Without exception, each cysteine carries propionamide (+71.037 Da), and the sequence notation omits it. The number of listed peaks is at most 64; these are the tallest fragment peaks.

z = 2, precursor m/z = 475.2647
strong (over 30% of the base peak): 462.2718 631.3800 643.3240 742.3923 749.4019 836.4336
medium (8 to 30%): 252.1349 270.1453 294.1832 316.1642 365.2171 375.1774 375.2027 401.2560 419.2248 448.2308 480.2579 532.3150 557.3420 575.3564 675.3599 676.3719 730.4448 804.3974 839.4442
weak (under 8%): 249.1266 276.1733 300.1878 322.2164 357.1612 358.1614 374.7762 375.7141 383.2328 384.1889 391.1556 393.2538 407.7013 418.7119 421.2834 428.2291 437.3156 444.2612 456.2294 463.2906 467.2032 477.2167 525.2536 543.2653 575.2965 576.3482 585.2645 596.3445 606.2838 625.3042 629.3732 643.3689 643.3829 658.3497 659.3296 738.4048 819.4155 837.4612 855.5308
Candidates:
1. LSCLPAFK (99%)
Modified residues: only the fixed ones
Precursor mass error: +4.8 ppm
Explained intensity: 39%
Bonds covered: 6 of 7
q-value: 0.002
Source protein: Cytoplasmic dynein 1 heavy chain 1 (DYNC1H1, Q14204)
Position in protein: 3938-3945
Measured neutral mass: 948.515 Da
Order not shown by the fragments: F7-K8
Fragment ions:
462.2718 y4
836.4336 y7
749.4019 y6
575.3564 y5
294.1832 y2
365.2171 y3
316.1642 internal PAF
375.2027 y6++
357.1612 b3-H2O
444.2612 y4-H2O
819.4155 y7-NH3
276.1733 y2-H2O
456.2294 internal CLPA

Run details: The material is from Homo sapiens. Experimental condition: material: cerebral cortex; clinical group: chronic traumatic encephalopathy; extract: sarkosyl-insoluble fraction. Digest: trypsin. The instrument was timsTOF Pro.